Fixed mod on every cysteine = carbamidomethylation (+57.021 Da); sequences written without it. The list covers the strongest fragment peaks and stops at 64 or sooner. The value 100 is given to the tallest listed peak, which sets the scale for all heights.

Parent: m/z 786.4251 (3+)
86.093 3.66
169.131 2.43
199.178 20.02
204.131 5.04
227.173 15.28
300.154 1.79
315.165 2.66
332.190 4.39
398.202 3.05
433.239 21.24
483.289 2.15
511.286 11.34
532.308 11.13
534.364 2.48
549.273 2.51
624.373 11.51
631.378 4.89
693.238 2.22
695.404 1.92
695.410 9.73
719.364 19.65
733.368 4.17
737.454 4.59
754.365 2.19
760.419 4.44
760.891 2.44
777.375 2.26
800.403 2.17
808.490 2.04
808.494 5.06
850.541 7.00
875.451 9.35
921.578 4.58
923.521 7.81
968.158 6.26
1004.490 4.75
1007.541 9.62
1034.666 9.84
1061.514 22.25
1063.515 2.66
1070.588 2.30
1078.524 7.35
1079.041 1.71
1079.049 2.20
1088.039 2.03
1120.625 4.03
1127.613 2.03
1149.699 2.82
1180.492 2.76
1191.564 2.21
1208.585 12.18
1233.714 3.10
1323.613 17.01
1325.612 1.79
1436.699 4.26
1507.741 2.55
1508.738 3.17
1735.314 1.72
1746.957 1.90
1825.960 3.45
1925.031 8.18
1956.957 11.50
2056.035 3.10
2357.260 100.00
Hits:
  LIPVSNLIAIDFGEDEVVTQGK (confidence 99%)
Modified residues: none
Molecular formula: C106H173N25O35
Cleavages seen: 16 of 21
Protein match: Uncharacterized protein (CPM_0395, A0A1N5T0J0)
Organism: Cuniculiplasma divulgatum
Order not shown by the fragments: P3-N6, G21-K22
Peak assignments: a2 (199.178), y2 (204.131), b2 (227.173), int(AID) (300.154), y3-NH3 (315.165), y3 (332.190), int(PVSN) (398.202), y4 (433.239), int(PVSNL) (511.286), y5 (532.308), b6 (624.373), y6 (631.378), b7 (737.454), y14++ (754.365), y7 (760.419), b8 (850.541), y8 (875.451), b9 (921.578), y9 (1004.490), b10 (1034.666), y10 (1061.514), b11 (1149.699), y11-NH3 (1191.564), y11 (1208.585), y12 (1323.613), y13 (1436.699), y14 (1507.741), y14 isotope (1508.738), b17 (1825.960), b18 (1925.031), precursor (2357.260)

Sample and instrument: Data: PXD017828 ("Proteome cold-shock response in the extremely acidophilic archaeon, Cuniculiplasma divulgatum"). The analysed material came from Cuniculiplasma divulgatum. Sample conditions: strain: S5 (JCM 30642T); material: cells; medium: modified DSMZ medium 88. Proteolysis was carried out with trypsin.